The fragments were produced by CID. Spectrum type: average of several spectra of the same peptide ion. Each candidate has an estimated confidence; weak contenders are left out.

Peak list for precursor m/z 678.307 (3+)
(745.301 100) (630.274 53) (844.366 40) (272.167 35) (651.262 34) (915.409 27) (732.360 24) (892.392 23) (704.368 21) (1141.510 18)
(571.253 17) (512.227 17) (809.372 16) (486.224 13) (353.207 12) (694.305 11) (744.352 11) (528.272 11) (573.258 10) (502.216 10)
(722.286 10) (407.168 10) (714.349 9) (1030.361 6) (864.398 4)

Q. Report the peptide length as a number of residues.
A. It contains 18 residues.

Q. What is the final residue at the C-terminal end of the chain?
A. Residue: arginine (R).

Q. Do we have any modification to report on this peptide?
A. Yes, this peptide carries carbamidomethylation on C7.

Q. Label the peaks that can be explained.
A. {"272.167": "y2", "407.168": "int(FVC(+57.02))", "486.224": "b4", "502.216": "y4", "512.227": "int(PEAVD)", "571.253": "y11++", "573.258": "y5", "630.274": "y6", "651.262": "y12++", "704.368": "a6", "714.349": "b6-H2O", "732.360": "b6", "745.301": "y7", "844.366": "y8", "864.398": "a7", "892.392": "b7", "915.409": "y9", "1141.510": "y11"}

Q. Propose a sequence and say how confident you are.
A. GLWEFVC(+57.02)PEAVDGADDPR (99%)

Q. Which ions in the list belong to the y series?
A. y2, y4, y5, y6, y7, y8, y9, y11 and y12.

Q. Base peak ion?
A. m/z 745.301 is assigned as y7, that is, the last 7 residues (DGADDPR), charge 1+.